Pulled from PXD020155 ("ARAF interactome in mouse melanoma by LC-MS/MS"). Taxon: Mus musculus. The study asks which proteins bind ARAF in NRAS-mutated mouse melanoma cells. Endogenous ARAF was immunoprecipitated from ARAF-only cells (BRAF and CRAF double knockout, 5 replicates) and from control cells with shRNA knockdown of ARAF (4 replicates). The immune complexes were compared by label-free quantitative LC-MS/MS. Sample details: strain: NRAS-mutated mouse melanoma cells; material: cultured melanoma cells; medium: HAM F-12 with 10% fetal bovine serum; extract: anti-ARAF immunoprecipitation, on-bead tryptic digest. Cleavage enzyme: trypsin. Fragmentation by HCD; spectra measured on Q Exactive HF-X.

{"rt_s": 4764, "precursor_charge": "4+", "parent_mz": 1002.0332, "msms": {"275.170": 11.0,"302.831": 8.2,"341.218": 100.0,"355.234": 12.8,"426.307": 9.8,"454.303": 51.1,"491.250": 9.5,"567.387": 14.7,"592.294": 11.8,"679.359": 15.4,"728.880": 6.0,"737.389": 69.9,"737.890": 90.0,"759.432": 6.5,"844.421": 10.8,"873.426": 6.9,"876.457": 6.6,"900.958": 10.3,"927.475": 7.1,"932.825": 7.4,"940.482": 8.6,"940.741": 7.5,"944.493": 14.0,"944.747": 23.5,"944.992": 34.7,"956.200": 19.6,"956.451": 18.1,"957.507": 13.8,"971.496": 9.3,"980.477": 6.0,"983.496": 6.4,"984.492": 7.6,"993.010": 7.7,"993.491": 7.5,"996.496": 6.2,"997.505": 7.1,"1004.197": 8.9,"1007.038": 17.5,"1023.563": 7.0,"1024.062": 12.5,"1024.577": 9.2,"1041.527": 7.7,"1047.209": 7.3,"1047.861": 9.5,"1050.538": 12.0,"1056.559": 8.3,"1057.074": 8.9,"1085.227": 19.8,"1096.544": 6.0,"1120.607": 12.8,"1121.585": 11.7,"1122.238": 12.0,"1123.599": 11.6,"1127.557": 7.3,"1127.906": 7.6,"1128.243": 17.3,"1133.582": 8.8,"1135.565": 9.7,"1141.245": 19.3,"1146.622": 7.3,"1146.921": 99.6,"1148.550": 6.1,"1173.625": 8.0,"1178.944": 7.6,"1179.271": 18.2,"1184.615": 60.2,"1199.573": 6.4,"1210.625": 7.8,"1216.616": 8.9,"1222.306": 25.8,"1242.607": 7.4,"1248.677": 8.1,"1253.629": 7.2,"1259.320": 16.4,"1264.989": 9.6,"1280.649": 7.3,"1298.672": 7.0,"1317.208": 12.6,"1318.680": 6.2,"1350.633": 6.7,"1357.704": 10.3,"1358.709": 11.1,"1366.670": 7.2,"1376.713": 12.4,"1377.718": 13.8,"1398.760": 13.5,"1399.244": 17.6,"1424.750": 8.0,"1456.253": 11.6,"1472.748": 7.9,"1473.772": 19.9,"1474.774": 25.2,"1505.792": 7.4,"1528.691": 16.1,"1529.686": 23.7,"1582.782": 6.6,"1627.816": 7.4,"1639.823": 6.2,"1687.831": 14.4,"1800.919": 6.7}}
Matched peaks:
275.17,y2
491.25,y4
592.29,y5
1123.60,y9
1357.70,y11
679.36,y11^2
1472.75,y12
1687.83,y14
844.42,y14^2
1800.92,y15
900.96,y15^2
957.51,y16^2
1007.04,y17^2
1056.56,y18^2
1120.61,y19^2
1248.68,y21^2
1317.21,y22^2
1398.76,y23^2
932.83,y23^3
1456.25,y24^2
1505.79,y25^2
1004.20,y25^3
1047.21,y26^3
1085.23,y27^3
1127.91,y28^3
1146.92,y29^3
1184.62,y30^3
1222.31,y31^3
1264.99,y32^3
341.22,b3
454.30,b4
567.39,b5
1582.78,y13-H2O
426.31,a4
355.23,int. QLL
1128.24,y28^3+i
1358.71,y11+i
Top hit: IVQLLGQNEVDYHQKQVVILSQDSFYRVLTSEQK
Est. probability: 0.99
PTMs: none; Formula: C179H286N48O56; Precursor mass error: +0.7 ppm; Matched intensity: 46%; Cleavages seen: 24 of 33; Source protein: Uridine-cytidine kinase 2 (Uck2, Q99PM9); Order not fixed by the main ion series: I1-V2, Q14-K15, S21-Q22, S24-F25, Y26-L29, S31-E32, Q33-K34